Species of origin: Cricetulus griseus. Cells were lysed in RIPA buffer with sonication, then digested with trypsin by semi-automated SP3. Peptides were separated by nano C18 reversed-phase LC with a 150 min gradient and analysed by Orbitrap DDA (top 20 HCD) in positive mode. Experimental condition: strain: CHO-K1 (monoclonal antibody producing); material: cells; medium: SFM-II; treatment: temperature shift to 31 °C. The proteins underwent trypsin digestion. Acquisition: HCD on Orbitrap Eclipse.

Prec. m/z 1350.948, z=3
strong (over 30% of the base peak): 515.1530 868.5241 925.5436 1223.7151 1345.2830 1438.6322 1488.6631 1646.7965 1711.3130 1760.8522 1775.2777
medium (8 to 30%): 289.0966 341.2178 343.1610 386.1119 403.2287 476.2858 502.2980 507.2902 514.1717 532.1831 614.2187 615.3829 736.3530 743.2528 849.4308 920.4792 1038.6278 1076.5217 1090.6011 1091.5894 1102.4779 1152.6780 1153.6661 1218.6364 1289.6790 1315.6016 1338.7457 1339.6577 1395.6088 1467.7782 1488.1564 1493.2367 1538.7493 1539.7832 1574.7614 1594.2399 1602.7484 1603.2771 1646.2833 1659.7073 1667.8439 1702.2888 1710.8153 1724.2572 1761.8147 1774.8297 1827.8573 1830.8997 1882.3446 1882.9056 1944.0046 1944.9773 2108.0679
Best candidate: GILGYTEDQVVSC[+57.0215]DFNSDSHSSTFDAGAGIALNDNFVK [0.85]
PTMs: carbamidomethylation on C13 | Share of listed intensity explained: 21% | Order not fixed by the main ion series: G1-G4, Y5-V10, S12-D25, G27-A28, G29-I30, N33-D34, N35-K38
What each peak is: 1488.6631 = y28(2+)+i, 1345.2830 = precursor-17(3+), 1438.6322 = y27(2+), 920.4792 = y8, 1289.6790 = y13, 1488.1564 = y28(2+), 1218.6364 = y12, 1090.6011 = y10, 507.2902 = y4, 849.4308 = y7, 736.3530 = y6, 1076.5217 = b10, 341.2178 = b4
Probably co-isolated: QC[+57.0215]NEVESGYYFTTLDHYIYEAEDANLGPGVIVVER [z=3] - 289.0966 = b2, 403.2287 = y3, 502.2980 = y4, 532.1831 = b4, 615.3829 = y5, 868.5241 = y8, 925.5436 = y9, 1038.6278 = y10, 1467.7782 = y14, 1667.8439 = y16, 1944.0046 = y18